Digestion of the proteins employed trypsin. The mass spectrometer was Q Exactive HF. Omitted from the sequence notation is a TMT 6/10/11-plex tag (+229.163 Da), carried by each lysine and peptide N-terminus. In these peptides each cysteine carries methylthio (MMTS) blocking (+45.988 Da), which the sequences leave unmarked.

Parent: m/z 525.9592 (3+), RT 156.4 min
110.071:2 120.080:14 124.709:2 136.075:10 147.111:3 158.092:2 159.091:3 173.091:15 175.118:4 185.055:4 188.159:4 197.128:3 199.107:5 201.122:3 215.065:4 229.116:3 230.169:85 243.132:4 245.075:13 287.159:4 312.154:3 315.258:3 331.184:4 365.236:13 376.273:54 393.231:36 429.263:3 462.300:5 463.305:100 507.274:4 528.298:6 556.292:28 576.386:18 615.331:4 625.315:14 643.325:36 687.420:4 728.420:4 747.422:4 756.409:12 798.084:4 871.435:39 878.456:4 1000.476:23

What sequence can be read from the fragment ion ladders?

Precursor m/z 525.9592 at 3+ works out to 1574.856 Da neutral mass.

The y ladder begins at 19.018 (water plus a proton) and is read from the C-terminus:
y1 376.273: +357.255 = K(+229.16)
y2 463.305: +87.032 = S
y3 576.386: +113.081 = L/I
The gap from the last y ion to the whole peptide (MH+) is 999.48, which corresponds to a gap, left open

b-ion ladder, read starting at the N-terminus, from a single proton (1.007):
b1 393.231: +392.224 = Y with the terminal +229.16
b2 556.292: +163.061 = Y
b3 643.325: +87.033 = S
b4 756.409: +113.084 = L/I
b5 871.435: +115.026 = D
b6 1000.476: +129.041 = E
Subtracting water and the last b ion from MH+: 557.38 = a gap, left open

Matched peptide: YYSLDELSK. Calculated mass: 1574.860 Da. Note that the steps do not separate L from I.

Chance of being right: 99%
Assigned peaks: 376.27 [y1], 463.31 [y2], 576.39 [y3], 393.23 [b1], 556.29 [b2], 643.33 [b3], 756.41 [b4], 871.44 [b5], 1000.48 [b6], 687.42 [y4-H2O], 625.32 [b3-H2O], 365.24 [a1], 528.30 [a2], 615.33 [a3], 201.12 [SL internal], 229.12 [LD internal], 243.13 [EL internal], 245.08 [DE internal], 136.08 [immonium Y], 230.17 [whole tag]